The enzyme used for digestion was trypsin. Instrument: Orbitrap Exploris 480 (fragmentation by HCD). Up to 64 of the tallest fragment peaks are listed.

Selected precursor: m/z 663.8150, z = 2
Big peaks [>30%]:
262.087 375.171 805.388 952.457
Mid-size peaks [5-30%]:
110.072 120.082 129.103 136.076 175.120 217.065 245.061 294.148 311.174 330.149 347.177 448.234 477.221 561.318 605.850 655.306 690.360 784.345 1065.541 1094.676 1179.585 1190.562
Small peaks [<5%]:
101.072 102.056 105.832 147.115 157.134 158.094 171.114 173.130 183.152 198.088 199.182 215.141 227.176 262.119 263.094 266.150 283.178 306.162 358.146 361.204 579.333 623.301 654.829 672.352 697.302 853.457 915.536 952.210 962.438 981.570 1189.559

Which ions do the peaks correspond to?
y1 +R	175.120
y2 +W	361.204
y3 +S	448.234
y4 +L	561.318
y5 +E	690.360
y6 +D	805.388
y7 +F	952.457
y8 +I	1065.541
y9 +N	1179.585
b2 +M(ox)N	262.087
b3 +I	375.171
y1-NH3	158.094
y5-H2O	672.352
b2-CH4SO	198.088
b2-NH3	245.061
b3-CH4SO	311.174
b3-NH3	358.146
a3	347.177
precursor-NH3++	655.306
imm E	102.056
imm F	120.082

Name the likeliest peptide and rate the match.
M(ox)NIFDELSWR 99%

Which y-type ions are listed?
y1, y2, y3, y4, y5, y6, y7, y8 and y9.

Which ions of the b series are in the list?
b2 and b3.

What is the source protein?
Tyrosine--tRNA ligase (tyrS, A0A4P6HU74, Solidesulfovibrio carbinolicus), residues 1 to 10.

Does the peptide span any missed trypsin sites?
Missed sites: 0.